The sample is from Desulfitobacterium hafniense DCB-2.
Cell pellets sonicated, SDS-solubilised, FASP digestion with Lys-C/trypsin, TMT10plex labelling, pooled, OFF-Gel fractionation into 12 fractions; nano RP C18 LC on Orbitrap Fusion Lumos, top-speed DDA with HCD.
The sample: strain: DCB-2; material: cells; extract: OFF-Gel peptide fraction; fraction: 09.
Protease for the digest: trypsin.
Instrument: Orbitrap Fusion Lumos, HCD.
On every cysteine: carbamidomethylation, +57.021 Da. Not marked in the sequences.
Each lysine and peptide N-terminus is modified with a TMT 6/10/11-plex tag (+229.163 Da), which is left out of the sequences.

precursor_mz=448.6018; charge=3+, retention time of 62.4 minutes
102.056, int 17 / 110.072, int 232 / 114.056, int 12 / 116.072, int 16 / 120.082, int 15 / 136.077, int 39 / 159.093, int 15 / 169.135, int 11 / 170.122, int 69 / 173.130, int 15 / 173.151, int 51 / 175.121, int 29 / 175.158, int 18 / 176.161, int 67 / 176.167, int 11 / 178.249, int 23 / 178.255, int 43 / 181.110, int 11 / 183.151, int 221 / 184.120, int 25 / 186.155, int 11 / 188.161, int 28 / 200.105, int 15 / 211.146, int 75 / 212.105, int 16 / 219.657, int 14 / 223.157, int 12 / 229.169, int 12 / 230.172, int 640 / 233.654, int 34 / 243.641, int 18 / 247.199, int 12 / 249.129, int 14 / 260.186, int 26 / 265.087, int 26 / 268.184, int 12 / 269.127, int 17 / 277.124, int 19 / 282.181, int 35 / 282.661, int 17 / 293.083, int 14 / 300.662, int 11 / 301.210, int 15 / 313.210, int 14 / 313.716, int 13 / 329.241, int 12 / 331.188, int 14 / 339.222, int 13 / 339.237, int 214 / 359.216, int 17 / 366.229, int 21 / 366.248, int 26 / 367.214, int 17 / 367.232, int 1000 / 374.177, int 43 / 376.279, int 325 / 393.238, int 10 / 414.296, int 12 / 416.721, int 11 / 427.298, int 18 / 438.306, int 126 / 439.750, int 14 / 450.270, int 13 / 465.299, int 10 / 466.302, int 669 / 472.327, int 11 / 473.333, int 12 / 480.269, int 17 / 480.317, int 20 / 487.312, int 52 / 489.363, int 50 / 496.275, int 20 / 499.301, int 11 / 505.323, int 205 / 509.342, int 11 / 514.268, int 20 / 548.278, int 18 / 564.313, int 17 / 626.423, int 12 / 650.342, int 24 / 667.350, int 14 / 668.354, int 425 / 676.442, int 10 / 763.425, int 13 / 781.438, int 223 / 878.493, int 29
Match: HVPLM[Dioxidation]EK (very likely)
Error: +11.2 ppm
Explained intensity: 81%
Protein match: Polysaccharide biosynthesis protein CapD (Dhaf_4505, B8FWK8)
Species: Desulfitobacterium hafniense
Precursor neutral mass: 1342.784 Da
Residues whose order the peaks leave open: none
What each peak is: {"102.056": "immonium E", "110.072": "immonium H", "183.151": "internal PL-28", "184.120": "b1^2", "211.146": "internal PL", "230.172": "intact tag", "233.654": "b2^2", "249.129": "internal LM[Dioxidation]-28", "265.087": "internal M[Dioxidation]E-28", "277.124": "internal LM[Dioxidation]", "282.181": "b3^2", "293.083": "internal M[Dioxidation]E", "339.237": "a1", "367.232": "b1", "374.177": "internal PLM[Dioxidation]", "376.279": "y1", "438.306": "a2", "439.750": "y5^2", "466.302": "b2", "487.312": "y2-18", "505.323": "y2", "650.342": "y3-18", "668.354": "y3", "676.442": "b4", "763.425": "y4-18", "781.438": "y4", "878.493": "y5"}